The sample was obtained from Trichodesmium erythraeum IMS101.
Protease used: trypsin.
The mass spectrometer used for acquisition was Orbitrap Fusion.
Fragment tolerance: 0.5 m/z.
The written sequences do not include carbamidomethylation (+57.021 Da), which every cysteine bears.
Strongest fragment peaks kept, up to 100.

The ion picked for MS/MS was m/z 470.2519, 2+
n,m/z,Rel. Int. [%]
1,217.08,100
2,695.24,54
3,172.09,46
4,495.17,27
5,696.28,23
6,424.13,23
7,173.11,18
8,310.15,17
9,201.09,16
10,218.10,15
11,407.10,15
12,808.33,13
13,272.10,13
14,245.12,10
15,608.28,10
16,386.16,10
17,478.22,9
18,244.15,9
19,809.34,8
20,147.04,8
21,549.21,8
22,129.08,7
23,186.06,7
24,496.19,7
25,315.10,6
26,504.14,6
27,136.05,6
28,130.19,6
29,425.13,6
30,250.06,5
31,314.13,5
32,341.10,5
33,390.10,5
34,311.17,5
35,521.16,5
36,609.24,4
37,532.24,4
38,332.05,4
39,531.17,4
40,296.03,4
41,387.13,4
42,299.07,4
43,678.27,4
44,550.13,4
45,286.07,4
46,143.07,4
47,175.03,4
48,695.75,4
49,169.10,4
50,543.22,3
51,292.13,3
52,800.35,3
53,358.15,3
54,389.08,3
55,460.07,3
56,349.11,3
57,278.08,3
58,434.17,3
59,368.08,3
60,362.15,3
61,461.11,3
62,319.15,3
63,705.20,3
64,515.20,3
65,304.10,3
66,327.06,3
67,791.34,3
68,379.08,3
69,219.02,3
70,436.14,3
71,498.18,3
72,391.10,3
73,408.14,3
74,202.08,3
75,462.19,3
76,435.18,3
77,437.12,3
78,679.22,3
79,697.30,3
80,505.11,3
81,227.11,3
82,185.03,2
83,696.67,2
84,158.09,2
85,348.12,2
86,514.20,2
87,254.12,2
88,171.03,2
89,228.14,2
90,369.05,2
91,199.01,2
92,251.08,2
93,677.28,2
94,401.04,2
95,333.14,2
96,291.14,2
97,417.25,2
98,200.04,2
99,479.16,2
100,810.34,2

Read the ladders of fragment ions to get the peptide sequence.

The precursor ion at m/z 470.2519 carries charge 2+, so its neutral mass is 938.489 Da.

Reading from the C-terminal end, the y series starts at water plus a proton (19.018):
y1 147.04: +128.02 = K/Q
y2 310.15: +163.11 = Y
y3 424.13: +113.98 = N
y4 495.17: +71.04 = A
y5 608.28: +113.11 = L/I
y6 695.24: +86.96 = S
y7 808.33: +113.09 = L/I
What is left from the last y ion to MH+: 131.17 = M

b series, read from the N-terminus, starting from a proton (1.007):
b2 245.12: +244.11 = a gap (could be D + E, or F + P, or L/I + M, or M(+15.99) + P, in either order)
b3 332.05: +86.93 = S

We match the spectrum to MLSLANYK, calculated mass 938.490 Da. Caveat: nothing in these steps tells L from I or K from Q.

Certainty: 99%
Interpreted peaks: 129.08 -> y1-H2O | 136.05 -> Imm-Y | 147.04 -> y1 | 217.08 -> a2 | 227.11 -> b2-H2O | 245.12 -> b2 | 292.13 -> y2-H2O | 304.10 -> a3 | 310.15 -> y2 | 314.13 -> b3-H2O | 332.05 -> b3 | 407.10 -> y3-NH3 | 408.14 -> y3-NH3 isotope | 424.13 -> y3 | 425.13 -> y3 isotope | 478.22 -> y4-NH3 | 479.16 -> y4-NH3 isotope | 495.17 -> y4 | 496.19 -> y4 isotope | 498.18 -> b5-H2O | 608.28 -> y5 | 609.24 -> y5 isotope | 677.28 -> y6-H2O | 678.27 -> y6-NH3 | 695.24 -> y6 | 791.34 -> y7-NH3 | 808.33 -> y7 | 809.34 -> y7 isotope